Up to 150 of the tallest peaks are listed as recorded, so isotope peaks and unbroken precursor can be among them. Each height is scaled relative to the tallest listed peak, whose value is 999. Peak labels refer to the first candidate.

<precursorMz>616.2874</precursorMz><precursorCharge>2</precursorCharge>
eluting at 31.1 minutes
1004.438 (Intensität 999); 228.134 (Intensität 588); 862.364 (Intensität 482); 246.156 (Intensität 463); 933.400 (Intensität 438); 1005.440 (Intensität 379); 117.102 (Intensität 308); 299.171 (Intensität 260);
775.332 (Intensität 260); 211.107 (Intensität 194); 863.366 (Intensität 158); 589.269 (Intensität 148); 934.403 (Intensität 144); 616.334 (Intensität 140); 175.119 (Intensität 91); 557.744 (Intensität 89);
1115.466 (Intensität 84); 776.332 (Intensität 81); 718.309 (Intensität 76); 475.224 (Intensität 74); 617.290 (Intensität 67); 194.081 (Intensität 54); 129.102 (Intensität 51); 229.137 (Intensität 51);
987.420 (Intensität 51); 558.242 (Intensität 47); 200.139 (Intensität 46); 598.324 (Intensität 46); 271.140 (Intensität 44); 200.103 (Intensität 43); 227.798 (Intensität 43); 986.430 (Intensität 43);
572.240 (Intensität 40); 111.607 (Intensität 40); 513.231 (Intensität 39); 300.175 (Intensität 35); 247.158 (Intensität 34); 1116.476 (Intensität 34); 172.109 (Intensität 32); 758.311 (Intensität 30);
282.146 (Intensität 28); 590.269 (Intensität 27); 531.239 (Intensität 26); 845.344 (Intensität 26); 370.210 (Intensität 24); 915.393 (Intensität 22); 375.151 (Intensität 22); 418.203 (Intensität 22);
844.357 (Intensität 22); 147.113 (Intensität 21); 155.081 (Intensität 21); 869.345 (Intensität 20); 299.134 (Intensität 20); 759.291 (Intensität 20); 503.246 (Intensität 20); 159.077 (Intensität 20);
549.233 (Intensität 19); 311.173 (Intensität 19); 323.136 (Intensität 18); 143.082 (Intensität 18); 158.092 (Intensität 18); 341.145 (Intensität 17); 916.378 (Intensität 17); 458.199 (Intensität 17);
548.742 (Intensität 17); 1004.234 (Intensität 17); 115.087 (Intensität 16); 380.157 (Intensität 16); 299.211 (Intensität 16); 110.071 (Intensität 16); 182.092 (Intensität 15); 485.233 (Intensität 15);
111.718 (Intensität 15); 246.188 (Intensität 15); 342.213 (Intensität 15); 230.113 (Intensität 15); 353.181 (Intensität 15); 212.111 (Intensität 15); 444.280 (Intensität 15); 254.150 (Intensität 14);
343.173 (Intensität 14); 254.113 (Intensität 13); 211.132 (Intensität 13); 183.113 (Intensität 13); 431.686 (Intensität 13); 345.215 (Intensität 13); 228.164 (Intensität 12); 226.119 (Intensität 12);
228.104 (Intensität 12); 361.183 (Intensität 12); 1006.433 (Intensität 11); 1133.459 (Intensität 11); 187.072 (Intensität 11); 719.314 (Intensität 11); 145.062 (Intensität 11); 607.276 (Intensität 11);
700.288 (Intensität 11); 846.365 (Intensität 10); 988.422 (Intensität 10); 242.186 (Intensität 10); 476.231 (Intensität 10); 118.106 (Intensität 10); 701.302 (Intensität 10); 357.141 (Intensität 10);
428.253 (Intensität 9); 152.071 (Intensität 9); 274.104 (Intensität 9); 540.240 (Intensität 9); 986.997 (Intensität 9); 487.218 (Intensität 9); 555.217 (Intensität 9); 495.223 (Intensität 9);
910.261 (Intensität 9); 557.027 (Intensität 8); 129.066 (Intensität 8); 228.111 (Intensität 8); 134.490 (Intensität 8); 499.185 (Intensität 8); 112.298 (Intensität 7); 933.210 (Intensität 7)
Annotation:
175.119: y1+ +R
246.156: y2+ +A
361.183: y3+ +D
418.203: y4+ +G
475.224: y5+ +G
589.269: y6+ +N
718.309: y7+ +E
775.332: y8+ +G
862.364: y9+ +S
431.686: y9++
933.400: y10+ +A
1004.438: y11+ +A
228.134: b2+ +VQ
299.171: b3+ +A
370.210: b4+ +A
158.092: y1-NH3+
343.173: y3-H2O+
458.199: y5-NH3+
572.240: y6-NH3+
758.311: y8-NH3+
844.357: y9-H2O+
845.344: y9-NH3+
915.393: y10-H2O+
916.378: y10-NH3+
987.420: y11-NH3+
1115.466: y12-NH3+
557.744: y12-H2O++
211.107: b2-NH3+
282.146: b3-NH3+
353.181: b4-NH3+
200.139: a2+
342.213: a4+
607.276: parent-H2O++
115.087: int. AA-CO
143.082: int. AA
145.062: int. SG
159.077: int. AS
172.109: int. QA-CO
187.072: int. GE
200.103: int. QA
230.113: int. AAS
271.140: int. QAA
274.104: int. SGE
212.111: b2-NH3+ M+1
229.137: b2+ M+1
247.158: y2+ M+1
300.175: b3+ M+1
476.231: y5+ M+1
558.242: y12-H2O++ M+1
590.269: y6+ M+1
719.314: y7+ M+1
776.332: y8+ M+1
863.366: y9+ M+1
934.403: y10+ M+1
988.422: y11-NH3+ M+1
1005.440: y11+ M+1
1116.476: y12-NH3+ M+1
Peptide: VQAASGENGGDAR [confident]
Elemental formula: C47H78N18O21; Precursor error: +1.1 ppm; Explained intensity: 79%; Bonds covered: 11 of 12; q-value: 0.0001; Protein match: Oxysterol-binding protein 1 (Osbp, Q3B7Z2); Taxon: Mus musculus

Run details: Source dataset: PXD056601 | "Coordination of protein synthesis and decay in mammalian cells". This sample is of Mus musculus origin. Proteolytic enzyme: trypsin. Instrument: Orbitrap Exploris 480 (fragmentation by HCD).